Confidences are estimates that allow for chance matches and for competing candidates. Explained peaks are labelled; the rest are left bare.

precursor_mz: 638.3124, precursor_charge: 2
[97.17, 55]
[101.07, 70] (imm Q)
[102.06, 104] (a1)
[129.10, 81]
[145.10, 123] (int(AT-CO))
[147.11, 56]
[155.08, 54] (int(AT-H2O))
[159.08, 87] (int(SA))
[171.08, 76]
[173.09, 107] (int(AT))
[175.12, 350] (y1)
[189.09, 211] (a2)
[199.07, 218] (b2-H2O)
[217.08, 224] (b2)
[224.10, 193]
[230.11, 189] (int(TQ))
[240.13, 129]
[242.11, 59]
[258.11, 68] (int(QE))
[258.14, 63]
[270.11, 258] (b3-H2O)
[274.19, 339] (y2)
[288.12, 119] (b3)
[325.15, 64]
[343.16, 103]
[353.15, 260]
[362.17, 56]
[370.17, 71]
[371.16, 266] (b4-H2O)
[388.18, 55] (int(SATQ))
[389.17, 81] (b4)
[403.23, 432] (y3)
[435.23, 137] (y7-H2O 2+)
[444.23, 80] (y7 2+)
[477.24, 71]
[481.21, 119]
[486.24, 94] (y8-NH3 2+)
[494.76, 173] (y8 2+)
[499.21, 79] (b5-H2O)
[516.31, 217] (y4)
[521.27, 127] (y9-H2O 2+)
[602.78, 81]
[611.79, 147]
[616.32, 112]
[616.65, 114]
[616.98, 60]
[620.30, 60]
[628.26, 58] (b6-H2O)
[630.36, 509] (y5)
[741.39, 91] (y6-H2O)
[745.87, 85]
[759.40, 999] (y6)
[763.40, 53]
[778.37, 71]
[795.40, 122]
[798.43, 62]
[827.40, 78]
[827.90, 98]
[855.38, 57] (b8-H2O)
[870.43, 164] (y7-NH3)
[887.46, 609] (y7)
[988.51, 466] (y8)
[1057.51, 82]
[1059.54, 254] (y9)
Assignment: ESATQENIEVR (prob. 0.99)
Modified residues: none | Calculated monoisotopic mass: 1274.6103 Da | Share of listed intensity explained: 74% | Protein match: Regulator of nonsense transcripts 1 homolog (Upf1, Q9VYS3) | Residues: 299-309 | Organism: Drosophila melanogaster

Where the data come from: Sample source (organism): Drosophila melanogaster. Proteins were digested with trypsin. Fragmentation was carried out by HCD, with Q Exactive Plus as the instrument.